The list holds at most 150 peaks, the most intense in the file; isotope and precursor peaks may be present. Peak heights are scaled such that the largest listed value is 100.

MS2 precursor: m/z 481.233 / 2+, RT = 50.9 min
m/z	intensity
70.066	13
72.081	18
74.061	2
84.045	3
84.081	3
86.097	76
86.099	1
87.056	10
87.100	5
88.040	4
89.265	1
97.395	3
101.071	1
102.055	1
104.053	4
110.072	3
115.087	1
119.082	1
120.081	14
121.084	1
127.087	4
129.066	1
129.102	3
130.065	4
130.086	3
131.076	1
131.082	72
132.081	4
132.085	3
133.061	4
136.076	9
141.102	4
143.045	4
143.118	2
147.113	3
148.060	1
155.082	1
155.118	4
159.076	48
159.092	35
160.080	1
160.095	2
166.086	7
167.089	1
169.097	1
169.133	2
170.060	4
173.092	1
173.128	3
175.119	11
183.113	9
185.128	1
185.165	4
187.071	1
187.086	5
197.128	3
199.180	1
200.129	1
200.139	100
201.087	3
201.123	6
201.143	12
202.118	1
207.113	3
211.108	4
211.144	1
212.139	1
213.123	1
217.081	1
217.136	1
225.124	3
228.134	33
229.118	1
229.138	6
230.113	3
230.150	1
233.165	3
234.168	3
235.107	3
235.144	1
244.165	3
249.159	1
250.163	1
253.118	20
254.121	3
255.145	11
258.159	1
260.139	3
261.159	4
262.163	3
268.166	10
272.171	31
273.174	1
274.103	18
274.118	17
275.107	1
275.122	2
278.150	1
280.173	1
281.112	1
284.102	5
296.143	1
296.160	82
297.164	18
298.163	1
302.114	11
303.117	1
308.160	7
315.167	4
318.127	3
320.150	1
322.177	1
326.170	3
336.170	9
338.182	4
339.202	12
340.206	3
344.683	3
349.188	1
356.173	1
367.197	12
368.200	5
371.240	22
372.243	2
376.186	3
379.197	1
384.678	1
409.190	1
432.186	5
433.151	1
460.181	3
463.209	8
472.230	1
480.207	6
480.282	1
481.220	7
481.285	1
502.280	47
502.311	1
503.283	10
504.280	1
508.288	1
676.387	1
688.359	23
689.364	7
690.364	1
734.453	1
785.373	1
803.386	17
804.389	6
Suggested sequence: SADWMVPR, probability 0.99
Elemental formula: C42H64N12O12S; Calculated monoisotopic mass: 960.4487 Da; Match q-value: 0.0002; From protein: FAD-binding PCMH-type domain-containing protein (PLOB_00018904, A0ABN8NJF4); Protein positions: 298-305; Measured neutral mass: 960.451 Da
Assigned peaks:
70.07 → Imm-P
72.08 → Imm-V
88.04 → Imm-D
104.05 → Imm-M
131.08 → a2
132.09 → a2 M+1
159.08 → b2
159.09 → Imm-W
160.08 → b2 M+1
160.10 → Imm-W M+1
175.12 → y1
255.15 → y2-NH3
272.17 → y2
273.17 → y2 M+1
274.10 → b3
275.11 → b3 M+1
336.17 → y5-NH3²⁺
344.68 → y5²⁺
371.24 → y3
372.24 → y3 M+1
432.19 → a4
433.15 → int. DWM
460.18 → b4
472.23 → prec-H2O²⁺
502.28 → y4
503.28 → y4 M+1
688.36 → y5
689.36 → y5 M+1
690.36 → y5 M+2
785.37 → y6-H2O
803.39 → y6
804.39 → y6 M+1

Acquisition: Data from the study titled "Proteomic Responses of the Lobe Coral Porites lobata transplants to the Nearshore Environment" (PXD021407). The sample was obtained from Porites lobata. The sample: material: coral fragment; extract: host S9 post-mitochondrial protein fraction, tryptic digest. Digestion was done with trypsin. Spectra were recorded on Q Exactive using HCD fragmentation.